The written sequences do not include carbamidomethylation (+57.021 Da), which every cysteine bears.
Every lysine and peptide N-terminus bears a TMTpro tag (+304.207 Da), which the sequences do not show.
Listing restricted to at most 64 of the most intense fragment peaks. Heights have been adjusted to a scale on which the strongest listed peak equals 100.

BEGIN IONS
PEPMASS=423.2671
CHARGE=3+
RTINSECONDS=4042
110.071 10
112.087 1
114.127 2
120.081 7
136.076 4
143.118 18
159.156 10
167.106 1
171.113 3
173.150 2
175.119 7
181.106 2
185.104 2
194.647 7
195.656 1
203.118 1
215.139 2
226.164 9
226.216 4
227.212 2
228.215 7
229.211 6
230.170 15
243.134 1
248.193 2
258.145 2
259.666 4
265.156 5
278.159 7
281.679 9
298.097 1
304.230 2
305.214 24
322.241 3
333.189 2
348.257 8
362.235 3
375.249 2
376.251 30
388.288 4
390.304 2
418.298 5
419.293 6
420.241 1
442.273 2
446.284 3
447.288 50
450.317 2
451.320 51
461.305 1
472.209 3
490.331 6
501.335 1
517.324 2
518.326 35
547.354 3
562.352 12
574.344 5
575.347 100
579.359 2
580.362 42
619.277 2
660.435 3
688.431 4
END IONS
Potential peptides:
- AAAGIEK - almost certain, 99%
Modifications: only the fixed ones; Monoisotopic mass: 1266.7793 Da; Protein's organism: Homo sapiens
Peak labels: 143.12 [int GI-CO], 171.11 [int GI], 215.14 [int IE-CO], 226.16 [y1(2+)], 243.13 [int IE], 281.68 [y2-H2O(2+)], 305.21 [whole tag], 348.26 [a1], 376.25 [b1], 419.29 [a2], 447.29 [b2], 451.32 [y1], 490.33 [a3], 518.33 [b3], 547.35 [a4], 562.35 [y2-H2O], 575.35 [b4], 580.36 [y2], 660.44 [a5], 688.43 [b5]

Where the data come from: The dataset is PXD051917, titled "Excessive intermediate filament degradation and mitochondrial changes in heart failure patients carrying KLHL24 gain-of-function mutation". The biological material was derived from Homo sapiens. Digestion of the proteins employed trypsin. Spectra from Orbitrap Exploris 480, fragmentation method HCD.